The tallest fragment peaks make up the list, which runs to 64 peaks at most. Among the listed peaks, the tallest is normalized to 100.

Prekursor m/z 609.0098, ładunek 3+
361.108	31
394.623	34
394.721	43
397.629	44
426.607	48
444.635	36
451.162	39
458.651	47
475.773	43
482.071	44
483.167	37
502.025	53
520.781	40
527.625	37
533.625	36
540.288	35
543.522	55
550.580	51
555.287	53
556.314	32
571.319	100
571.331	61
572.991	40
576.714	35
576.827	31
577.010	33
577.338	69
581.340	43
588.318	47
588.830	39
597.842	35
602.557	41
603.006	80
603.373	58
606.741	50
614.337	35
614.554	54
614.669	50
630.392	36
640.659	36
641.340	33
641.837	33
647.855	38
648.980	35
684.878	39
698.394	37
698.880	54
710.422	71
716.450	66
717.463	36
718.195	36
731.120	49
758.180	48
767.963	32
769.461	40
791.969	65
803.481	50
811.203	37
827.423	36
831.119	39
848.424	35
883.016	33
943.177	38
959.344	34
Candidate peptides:
1. [Acetyl]-AEYLRLPHSLAMIRL - 90%
Molecular formula: C83H137N23O21S
Matched intensity: 19%
From protein: Peroxisomal bifunctional enzyme (Ehhadh, Q9DBM2)
Location: 2-16
Precursor neutral mass: 1824.008 Da
Order taken from the database: L4-L6, P7-H8, A11-L15
Identified fragments:
y(5)	603.37
y(6)	716.45
y(7)	803.48
y(12)^2	710.42
y(13)^2	791.97
y(14)^3	571.33
b(6)^2	394.72
b(9)^2	555.29
p-H2O^3	603.01

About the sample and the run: Sample organism: Mus musculus. Conditions of this sample: material: liver; extract: endogenous peptide extract. Note that the peptides were measured with no protease digestion. The data come from timsTOF HT.